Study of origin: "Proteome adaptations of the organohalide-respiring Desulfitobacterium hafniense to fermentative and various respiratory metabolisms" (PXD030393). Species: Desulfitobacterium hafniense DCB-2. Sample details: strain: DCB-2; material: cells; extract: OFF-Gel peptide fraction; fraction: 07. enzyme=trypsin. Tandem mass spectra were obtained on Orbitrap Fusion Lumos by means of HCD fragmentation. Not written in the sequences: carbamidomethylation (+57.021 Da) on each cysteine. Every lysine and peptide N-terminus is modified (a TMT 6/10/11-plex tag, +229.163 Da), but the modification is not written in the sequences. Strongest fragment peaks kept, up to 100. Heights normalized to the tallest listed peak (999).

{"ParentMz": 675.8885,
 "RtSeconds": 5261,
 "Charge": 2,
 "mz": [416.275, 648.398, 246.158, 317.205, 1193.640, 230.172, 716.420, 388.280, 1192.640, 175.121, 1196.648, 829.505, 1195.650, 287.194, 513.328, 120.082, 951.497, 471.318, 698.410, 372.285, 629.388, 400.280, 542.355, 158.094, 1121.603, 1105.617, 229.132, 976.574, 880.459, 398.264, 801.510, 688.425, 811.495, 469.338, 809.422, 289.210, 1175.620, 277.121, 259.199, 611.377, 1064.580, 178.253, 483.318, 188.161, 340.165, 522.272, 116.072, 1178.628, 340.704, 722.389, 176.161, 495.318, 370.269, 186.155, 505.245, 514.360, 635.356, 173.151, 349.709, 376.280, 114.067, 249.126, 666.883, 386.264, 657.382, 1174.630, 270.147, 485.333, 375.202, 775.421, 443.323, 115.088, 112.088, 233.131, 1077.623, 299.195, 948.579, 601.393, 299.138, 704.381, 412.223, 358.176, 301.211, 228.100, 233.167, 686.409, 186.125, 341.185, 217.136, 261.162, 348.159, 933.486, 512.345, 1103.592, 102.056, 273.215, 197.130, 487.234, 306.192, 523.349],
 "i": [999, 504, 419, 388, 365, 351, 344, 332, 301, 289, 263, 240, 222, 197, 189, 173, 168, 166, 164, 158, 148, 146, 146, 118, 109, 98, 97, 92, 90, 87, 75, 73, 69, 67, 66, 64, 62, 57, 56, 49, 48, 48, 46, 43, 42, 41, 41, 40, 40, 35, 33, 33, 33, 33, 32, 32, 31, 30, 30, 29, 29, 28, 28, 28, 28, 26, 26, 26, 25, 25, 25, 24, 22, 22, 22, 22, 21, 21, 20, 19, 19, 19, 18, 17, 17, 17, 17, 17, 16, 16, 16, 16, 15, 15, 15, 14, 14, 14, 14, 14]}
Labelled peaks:
102.056	imm(E)
112.088	imm(R-NH3)
120.082	imm(F)
158.094	y1-NH3
175.121	y1
229.132	y2-NH3
230.172	intact tag
246.158	y2
259.199	a1
287.194	b1
348.159	int. FEA
358.176	y3-NH3
372.285	a2
375.202	y3
400.280	b2
443.323	a3
471.318	b3
505.245	y4-NH3
514.360	a4
522.272	y4
542.355	b4
601.393	a5
611.377	b5-H2O
629.388	b5
635.356	y5
666.883	p-H2O^2+
688.425	a6
698.410	b6-H2O
704.381	y6-H2O
716.420	b6
722.389	y6
801.510	a7
809.422	y7
811.495	b7-H2O
829.505	b7
880.459	y8
933.486	y9-H2O
948.579	a8
951.497	y9
976.574	b8
1064.580	y10
1077.623	a9
1105.617	b9
Ranking: {"GIAASSLFEAR": 0.99}
Modifications: only the fixed ones
Calculated monoisotopic mass: 1349.7506 Da
Mass error: +8.8 ppm
Bond coverage: 10 of 10
Protein's organism: Desulfitobacterium hafniense
Precursor neutral mass: 1349.762 Da